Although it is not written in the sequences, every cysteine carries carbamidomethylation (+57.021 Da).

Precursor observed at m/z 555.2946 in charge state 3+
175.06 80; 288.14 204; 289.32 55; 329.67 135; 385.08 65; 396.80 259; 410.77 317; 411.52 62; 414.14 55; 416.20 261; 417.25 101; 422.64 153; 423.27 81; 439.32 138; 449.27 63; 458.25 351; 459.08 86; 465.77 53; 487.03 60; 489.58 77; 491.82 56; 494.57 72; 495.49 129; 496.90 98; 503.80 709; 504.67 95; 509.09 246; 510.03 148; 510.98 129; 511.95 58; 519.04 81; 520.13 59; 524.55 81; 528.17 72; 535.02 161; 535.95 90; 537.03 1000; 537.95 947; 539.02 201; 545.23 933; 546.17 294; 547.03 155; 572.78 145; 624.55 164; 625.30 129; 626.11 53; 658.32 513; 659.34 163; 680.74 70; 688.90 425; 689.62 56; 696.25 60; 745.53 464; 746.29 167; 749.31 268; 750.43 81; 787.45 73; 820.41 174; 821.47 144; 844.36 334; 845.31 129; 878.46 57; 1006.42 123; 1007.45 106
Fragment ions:
ion	m/z
y1+	175.06
y4+	545.23
y5+	658.32
y5++	329.67
b10+	1006.42
b10++	503.80
b12++	624.55
b14++	745.53
y4-NH3+	528.17
b5-H2O+	414.14
b10-H2O++	494.57
y2+ or b3+	288.14
y12++ or b13++	688.90
y4+ isotope	546.17
y5+ isotope	659.34
Proposed sequence: VTSGSM[Oxidation]EALNLKQ[Deamidated]LR
Confidence: 45%
Could also be: n/a

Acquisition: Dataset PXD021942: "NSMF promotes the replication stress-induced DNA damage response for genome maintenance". Source species: Homo sapiens. Peptides were generated by digestion with trypsin. Which instrument and fragmentation? Orbitrap Fusion Lumos and CID. Fragment masses are of low resolution, good to about 0.5 m/z.